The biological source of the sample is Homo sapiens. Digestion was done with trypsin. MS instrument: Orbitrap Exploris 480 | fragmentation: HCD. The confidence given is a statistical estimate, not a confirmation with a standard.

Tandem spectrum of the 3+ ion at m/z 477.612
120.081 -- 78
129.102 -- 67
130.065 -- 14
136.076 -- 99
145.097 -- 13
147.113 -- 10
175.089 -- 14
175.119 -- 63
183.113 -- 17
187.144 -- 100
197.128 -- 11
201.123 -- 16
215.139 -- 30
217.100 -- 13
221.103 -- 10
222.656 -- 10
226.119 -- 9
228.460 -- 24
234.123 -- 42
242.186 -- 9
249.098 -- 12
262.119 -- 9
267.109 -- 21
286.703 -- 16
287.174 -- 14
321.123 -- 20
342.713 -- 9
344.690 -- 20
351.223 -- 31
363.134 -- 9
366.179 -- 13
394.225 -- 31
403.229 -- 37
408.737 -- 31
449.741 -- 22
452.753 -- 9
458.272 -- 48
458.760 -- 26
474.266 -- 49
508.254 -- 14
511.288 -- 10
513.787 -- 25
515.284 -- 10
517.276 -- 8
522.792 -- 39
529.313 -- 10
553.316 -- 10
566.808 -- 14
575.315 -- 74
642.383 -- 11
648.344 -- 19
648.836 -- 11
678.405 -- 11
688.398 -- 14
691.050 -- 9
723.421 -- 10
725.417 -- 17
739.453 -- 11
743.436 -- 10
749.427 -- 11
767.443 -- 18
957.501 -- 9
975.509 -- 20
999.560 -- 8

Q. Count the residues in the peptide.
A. Residues: 13.

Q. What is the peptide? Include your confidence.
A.
1. TILKDATLTALDR (99%)

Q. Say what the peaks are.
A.
175.119  y1
187.144  a2
197.128  b2-H2O
215.139  b2
403.229  y3
474.266  y4
575.315  y5
642.383  b6
688.398  y6
725.417  b7-H2O
743.436  b7
957.501  y9-H2O
975.509  y9

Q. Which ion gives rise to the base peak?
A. The signal at m/z 187.144 is annotated a2: the first 2 residues (TI), charge 1+, minus CO.

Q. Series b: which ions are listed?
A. b2, b6 and b7.

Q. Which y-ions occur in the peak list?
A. y1, y3, y4, y5, y6 and y9.